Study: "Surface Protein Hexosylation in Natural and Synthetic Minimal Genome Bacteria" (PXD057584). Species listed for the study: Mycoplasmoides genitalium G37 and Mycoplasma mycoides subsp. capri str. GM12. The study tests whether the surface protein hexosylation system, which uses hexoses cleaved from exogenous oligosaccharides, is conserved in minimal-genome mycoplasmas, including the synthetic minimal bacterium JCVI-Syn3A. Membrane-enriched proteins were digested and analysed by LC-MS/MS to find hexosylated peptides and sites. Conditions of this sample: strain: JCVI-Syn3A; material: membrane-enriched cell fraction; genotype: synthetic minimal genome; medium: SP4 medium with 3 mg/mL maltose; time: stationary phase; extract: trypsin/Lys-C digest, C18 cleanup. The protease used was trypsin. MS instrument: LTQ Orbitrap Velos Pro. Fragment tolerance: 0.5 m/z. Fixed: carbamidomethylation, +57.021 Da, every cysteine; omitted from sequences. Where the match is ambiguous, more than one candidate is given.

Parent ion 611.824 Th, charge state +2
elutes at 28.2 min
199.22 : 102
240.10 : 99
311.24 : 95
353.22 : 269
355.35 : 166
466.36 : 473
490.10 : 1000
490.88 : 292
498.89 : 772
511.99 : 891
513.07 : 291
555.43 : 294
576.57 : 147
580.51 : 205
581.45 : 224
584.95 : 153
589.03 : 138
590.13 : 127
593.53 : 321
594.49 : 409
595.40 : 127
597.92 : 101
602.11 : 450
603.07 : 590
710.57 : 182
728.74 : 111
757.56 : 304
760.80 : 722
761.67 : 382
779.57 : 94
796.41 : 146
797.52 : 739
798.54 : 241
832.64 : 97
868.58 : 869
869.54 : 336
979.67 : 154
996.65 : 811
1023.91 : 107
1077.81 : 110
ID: LLQASEDYRK, probability 99%
Elemental formula: C53H87N15O18
Explained intensity: 48%
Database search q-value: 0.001
Protein match: Small ribosomal subunit protein uS9 (rpsI, A0AAE2EIW0)
Measured neutral mass: 1221.633 Da
Termini: one end was not made by the enzyme
Peak labels:
199.22	a2
355.35	b3
466.36	y3
498.89	y8^2
555.43	y9^2
581.45	y4
603.07	p-H2O^2
710.57	y5
757.56	b7
779.57	y6-H2O
797.52	y6
798.54	y6 M+1
868.58	y7
869.54	y7 M+1
979.67	y8-NH3
996.65	y8